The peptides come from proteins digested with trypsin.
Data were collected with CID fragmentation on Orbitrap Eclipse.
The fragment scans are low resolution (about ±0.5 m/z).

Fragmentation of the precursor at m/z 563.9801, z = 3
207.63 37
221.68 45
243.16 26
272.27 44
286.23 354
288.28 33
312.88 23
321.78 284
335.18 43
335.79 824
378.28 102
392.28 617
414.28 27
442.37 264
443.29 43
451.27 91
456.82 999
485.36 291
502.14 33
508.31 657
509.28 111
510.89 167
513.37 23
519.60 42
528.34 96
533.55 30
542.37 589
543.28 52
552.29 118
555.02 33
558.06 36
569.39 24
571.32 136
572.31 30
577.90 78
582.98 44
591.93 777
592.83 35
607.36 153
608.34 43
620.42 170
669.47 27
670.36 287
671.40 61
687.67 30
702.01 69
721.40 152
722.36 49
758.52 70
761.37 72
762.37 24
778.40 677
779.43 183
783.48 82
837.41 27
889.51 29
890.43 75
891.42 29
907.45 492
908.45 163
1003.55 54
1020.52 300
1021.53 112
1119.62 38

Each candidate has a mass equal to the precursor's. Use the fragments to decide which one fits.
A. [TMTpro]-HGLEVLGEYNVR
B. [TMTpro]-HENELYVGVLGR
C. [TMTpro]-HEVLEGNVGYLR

C = [TMTpro]-HEVLEGNVGYLR.

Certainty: 99%
Matched peaks:
221.68 → b(1)^2
286.23 → b(2)^2
288.28 → y(2)
335.79 → b(3)^2
392.28 → b(4)^2
414.28 → a(1)
442.37 → b(1)
443.29 → b(1) M+1
451.27 → y(3)
456.82 → b(5)^2
485.36 → b(6)^2
508.31 → y(4)
509.28 → y(4) M+1
510.89 → y(9)^2
542.37 → b(7)^2
571.32 → b(2)
572.31 → b(2) M+1
591.93 → b(8)^2
607.36 → y(5)
608.34 → y(5) M+1
620.42 → b(9)^2
670.36 → b(3)
671.40 → b(3) M+1
702.01 → b(10)^2
721.40 → y(6)
722.36 → y(6) M+1
758.52 → b(11)^2
761.37 → y(7)-NH3
762.37 → y(7)-NH3 M+1
778.40 → y(7)
779.43 → y(7) M+1
783.48 → b(4)
890.43 → y(8)-NH3
891.42 → y(8)-NH3 M+1
907.45 → y(8)
908.45 → y(8) M+1
1003.55 → y(9)-NH3
1020.52 → y(9)
1021.53 → y(9) M+1
1119.62 → y(10)